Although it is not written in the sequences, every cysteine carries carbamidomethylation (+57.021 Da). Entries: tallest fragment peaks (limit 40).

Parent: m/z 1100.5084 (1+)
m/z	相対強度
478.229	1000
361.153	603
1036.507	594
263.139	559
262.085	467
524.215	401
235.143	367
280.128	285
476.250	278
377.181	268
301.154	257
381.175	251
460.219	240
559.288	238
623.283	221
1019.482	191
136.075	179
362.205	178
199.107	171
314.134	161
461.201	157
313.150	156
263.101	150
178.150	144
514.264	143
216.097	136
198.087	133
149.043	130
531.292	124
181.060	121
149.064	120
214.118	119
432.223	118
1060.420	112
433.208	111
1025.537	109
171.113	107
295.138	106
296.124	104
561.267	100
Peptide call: VYVNM[Oxidation]PTNF
P(correct): 99%
Elemental formula: C50H73N11O15S | Calculated mass: 1099.5008 Da | Precursor mass error: +0.3 ppm | Explained intensity: 66% | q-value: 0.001 | Protein: Protein shisa-2 homolog (SHISA2, Q6UWI4) | Order not fixed by the main ion series: V1-Y2, N8-F9
Peak assignments:
m/z 136.075: Y immonium
m/z 235.143: a2
m/z 263.139: b2
m/z 280.128: y2
m/z 295.138: internal-PTN-H2O
m/z 313.150: internal-PTN
m/z 361.153: internal-VNM[Oxidation]
m/z 362.205: b3
m/z 377.181: internal-YVN
m/z 381.175: y3
m/z 460.219: y4-H2O
m/z 461.201: y4-NH3
m/z 476.250: b4
m/z 478.229: y4
m/z 524.215: internal-YVNM[Oxidation]
m/z 559.288: b5-CH4SO
m/z 561.267: y5-CH4SO
m/z 623.283: b5
m/z 1036.507: precursor-CH4SO

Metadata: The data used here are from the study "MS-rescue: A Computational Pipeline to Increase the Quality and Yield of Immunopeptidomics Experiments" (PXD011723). Species sampled: Homo sapiens. The sample: strain: Jurkat; material: cells; health: T-cell acute lymphoblastic leukemia; treatment: lysis with Triton X-100; dose: 0.113% (w/v); detergent concentration: high relative to critical micelle concentration; extract: HLA class I immunoprecipitation (W6/32); fraction: pooled odd fractions. The peptides were analyzed without enzymatic digestion. Instrument of acquisition: Orbitrap Fusion Lumos.